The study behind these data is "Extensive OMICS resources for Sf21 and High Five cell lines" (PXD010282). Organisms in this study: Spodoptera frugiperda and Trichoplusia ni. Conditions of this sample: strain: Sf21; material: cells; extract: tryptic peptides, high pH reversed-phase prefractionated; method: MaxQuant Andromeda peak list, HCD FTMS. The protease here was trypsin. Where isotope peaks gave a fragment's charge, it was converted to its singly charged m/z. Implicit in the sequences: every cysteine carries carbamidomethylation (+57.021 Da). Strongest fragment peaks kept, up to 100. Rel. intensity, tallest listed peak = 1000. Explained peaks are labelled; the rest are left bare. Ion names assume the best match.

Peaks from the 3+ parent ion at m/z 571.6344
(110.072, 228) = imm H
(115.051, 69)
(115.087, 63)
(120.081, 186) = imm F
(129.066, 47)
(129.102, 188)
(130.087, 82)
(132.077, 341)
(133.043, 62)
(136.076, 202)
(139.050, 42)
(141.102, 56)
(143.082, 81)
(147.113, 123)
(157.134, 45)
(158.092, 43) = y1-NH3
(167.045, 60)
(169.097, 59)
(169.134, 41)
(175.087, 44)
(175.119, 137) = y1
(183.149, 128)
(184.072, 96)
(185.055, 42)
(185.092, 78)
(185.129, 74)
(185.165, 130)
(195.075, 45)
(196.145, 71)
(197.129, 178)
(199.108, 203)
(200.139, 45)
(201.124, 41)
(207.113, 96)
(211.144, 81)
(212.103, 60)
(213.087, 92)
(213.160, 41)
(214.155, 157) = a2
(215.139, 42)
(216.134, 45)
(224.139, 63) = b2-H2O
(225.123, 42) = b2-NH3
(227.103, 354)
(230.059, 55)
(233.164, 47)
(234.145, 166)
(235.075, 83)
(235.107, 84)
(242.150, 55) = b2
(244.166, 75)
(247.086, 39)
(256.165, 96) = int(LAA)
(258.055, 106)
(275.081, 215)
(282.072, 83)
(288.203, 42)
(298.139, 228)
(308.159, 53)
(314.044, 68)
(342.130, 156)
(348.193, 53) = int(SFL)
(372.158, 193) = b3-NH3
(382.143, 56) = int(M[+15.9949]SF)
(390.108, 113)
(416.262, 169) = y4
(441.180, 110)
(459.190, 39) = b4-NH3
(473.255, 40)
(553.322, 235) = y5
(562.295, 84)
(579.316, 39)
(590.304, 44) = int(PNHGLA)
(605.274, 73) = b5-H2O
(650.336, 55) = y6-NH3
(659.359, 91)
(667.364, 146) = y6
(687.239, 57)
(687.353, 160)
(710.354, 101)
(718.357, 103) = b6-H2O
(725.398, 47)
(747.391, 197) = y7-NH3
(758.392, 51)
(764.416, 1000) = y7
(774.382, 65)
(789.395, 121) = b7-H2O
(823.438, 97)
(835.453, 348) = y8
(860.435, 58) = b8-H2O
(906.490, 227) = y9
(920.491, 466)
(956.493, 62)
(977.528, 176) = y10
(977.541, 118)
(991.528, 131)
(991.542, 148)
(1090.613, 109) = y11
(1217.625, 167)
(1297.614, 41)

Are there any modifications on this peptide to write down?
Yes. Modification list: oxidation on M3.

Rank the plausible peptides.
QLM[+15.9949]SFLAAAPNHGLAR (99%)